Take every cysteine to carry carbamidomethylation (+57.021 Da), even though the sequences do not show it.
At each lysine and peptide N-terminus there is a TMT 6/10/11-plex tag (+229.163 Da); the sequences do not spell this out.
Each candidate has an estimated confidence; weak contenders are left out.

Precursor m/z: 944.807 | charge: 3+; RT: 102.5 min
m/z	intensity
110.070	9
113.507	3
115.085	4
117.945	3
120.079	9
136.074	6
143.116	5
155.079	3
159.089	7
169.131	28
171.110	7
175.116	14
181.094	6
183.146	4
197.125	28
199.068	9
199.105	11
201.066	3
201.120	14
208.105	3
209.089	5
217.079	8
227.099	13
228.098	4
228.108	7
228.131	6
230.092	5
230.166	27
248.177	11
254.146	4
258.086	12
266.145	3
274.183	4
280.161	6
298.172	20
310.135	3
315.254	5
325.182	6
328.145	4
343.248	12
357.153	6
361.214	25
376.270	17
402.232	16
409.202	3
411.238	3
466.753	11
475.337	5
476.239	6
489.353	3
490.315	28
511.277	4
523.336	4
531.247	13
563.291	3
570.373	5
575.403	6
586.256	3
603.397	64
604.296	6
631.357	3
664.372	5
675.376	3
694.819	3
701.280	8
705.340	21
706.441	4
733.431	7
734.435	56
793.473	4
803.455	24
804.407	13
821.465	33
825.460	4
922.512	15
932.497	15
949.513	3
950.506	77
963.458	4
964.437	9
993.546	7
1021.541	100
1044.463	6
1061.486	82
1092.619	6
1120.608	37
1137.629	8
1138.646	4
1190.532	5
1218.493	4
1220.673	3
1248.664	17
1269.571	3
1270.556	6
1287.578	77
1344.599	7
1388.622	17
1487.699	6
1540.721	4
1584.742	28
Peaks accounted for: y1 (175.116) | y2 (274.183) | y3 (361.214) | y4 (476.239) | y5 (604.296) | y6 (705.340) | y7 (804.407) | y8 (964.437) | y9 (1061.486) | y9++ (531.247) | y10 (1190.532) | y11 (1287.578) | y12 (1388.622) | y12++ (694.819) | y13 (1487.699) | y14 (1584.742) | b1 (343.248) | b2 (490.315) | b3 (603.397) | b4 (734.435) | b5 (821.465) | b6 (950.506) | b7 (1021.541) | b8 (1120.608) | b9 (1248.664) | y9-NH3 (1044.463) | y11-H2O (1269.571) | y11-NH3 (1270.556) | b5-H2O (803.455) | b6-H2O (932.497) | a1 (315.254) | a3 (575.403) | a4 (706.441) | a5 (793.473) | a6 (922.512) | a7 (993.546) | a8 (1092.619) | a9 (1220.673) | int. AV-CO (143.116) | int. PV-CO (169.131) | int. AV (171.110) | int. TP-H2O (181.094) | int. PV (197.125) | int. SE-H2O (199.068) | int. TP (199.105) | int. VT (201.120) | int. PE-H2O (209.089) | int. SE (217.079) | int. PE (227.099) | int. VQ (228.131) | int. PC-CO (230.092) | int. PC (258.086) | int. PVT-H2O (280.161) | int. PVT (298.172) | int. TPE-H2O (310.135) | int. VQP (325.182) | int. TPE (328.145) | int. PCV (357.153) | int. PCVTQ (586.256) | int. PCVTQD (701.280) | imm. F (120.079) | intact tag (230.166)
Peptide candidates:
#1 LFLMSEAVQPVTPEPCVTQDSVR	99%
Cleavages seen: 22 of 22 | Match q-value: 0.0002 | From protein: Semaphorin-5B (Sema5b, Q60519) | Position in protein: 390-412 | Taxon: Mus musculus | Observed mass: 2831.399 Da | Order not fixed by the main ion series: none

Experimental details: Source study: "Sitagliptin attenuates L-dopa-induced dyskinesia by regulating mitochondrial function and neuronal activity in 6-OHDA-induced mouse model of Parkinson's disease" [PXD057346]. Sample: Mus musculus. The peptides result from digestion with trypsin. The instrument was Orbitrap Exploris 240, and the fragmentation method was HCD.